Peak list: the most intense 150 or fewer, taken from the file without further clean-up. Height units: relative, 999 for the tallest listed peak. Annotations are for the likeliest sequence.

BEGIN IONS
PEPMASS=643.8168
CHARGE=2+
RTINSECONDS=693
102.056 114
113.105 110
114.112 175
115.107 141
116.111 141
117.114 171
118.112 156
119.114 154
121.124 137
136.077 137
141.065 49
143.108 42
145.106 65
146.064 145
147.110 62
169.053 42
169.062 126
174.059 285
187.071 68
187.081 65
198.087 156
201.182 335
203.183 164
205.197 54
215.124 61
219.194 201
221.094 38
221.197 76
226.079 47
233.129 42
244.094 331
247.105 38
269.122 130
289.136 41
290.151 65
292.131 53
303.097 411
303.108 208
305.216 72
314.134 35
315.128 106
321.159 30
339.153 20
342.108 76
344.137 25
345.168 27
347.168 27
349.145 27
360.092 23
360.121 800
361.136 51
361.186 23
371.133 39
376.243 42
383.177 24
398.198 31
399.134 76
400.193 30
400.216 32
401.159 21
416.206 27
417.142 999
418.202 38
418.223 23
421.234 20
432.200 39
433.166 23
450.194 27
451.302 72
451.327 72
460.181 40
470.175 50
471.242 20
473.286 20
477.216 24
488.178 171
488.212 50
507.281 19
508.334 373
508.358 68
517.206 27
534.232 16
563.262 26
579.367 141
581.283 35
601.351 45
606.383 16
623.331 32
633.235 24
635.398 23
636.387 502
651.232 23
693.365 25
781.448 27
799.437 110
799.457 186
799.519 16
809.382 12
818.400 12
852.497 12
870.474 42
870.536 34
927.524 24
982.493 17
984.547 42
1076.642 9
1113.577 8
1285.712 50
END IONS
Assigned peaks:
417.14: b4
360.12: b3
636.39: y4
303.10: b2
508.33: y2
244.09: int EGG
174.06: b1
799.46: y5
114.11: reporter ion
488.18: b5
117.11: reporter ion
118.11: reporter ion
119.11: reporter ion
146.06: a1
116.11: reporter ion
115.11: reporter ion
579.37: y3
136.08: immonium Y
169.06: int EG-H2O
113.11: reporter ion
315.13: int EGGA
342.11: b3-H2O
399.13: b4-H2O
451.33: y1
187.07: int EG
470.18: b5-H2O
226.08: int EGG-H2O
984.55: y8
460.18: a5
927.52: y7
633.24: b6-H2O
651.23: b6
1113.58: y9
First choice: [+42.0106]-MEGGAYGAGK[+304.2054]
Est. probability: 99%
Formula: C48[13C]7H87N14[15N]O18S
Theoretical neutral mass: 1285.6279 Da
Error: -6.9 ppm
Share of listed intensity explained: 62%
Bonds covered: 9 of 9
Protein match: Synaptogyrin-1 (Syngr1, Q62876)
Protein positions: 1-10
Taxon: Rattus norvegicus
Measured neutral mass: 1285.619 Da
Order not fixed by the main ion series: none

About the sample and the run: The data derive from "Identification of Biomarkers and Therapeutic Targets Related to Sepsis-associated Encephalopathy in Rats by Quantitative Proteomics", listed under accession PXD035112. The biological source of the sample is Rattus norvegicus. The peptides result from digestion with trypsin. Spectra from TripleTOF 5600.